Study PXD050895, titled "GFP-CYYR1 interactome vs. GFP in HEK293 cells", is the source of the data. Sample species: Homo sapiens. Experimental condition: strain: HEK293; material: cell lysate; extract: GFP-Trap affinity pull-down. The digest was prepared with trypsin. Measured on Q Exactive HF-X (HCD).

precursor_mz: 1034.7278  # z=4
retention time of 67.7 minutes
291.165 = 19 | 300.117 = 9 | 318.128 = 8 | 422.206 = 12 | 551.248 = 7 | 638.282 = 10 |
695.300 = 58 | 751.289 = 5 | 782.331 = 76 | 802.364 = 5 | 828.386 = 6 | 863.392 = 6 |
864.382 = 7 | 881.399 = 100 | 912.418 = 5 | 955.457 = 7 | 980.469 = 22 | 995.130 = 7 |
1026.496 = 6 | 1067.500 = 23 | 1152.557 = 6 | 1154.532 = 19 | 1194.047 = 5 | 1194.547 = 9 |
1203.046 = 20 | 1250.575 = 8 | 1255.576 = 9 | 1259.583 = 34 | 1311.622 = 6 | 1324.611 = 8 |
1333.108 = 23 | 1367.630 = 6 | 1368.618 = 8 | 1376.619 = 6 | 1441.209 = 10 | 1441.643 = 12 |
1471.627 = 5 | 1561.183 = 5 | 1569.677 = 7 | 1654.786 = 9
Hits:
* ELKEQAQQAGLDDEVPHGQESDLFSETSSVVSGSEMSGK (prob. 90%)
Modified residues: none | Elemental formula: C171H271N47O70S | Precursor mass error: +0.2 ppm | Explained intensity: 83% | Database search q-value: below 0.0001 | Source protein: Elongator complex protein 1 (ELP1, O95163) | Observed mass: 4134.882 Da | Residues the ladder does not order: E1-V15, P16-D22, S25-E26, S37-K39
Annotated peaks: y9 at 881.399, y8 at 782.331, y7 at 695.300, b23^2 at 1259.583, y11 at 1067.500, b24^2 at 1333.108, y10 at 980.469, b22^2 at 1203.046, y12 at 1154.532, y3 at 291.165, y4 at 422.206, y6 at 638.282, y13 at 1255.576, b22-H2O^2+i at 1194.547, internal SET-H2O at 300.117, b15 at 1654.786, b24-NH3^2 at 1324.611, internal SET at 318.128, b23-H2O^2 at 1250.575, y9-NH3 at 864.382, y5 at 551.248, b25-H2O^2 at 1367.630, y9-H2O at 863.392, b22-H2O^2 at 1194.047, b22^3 at 802.364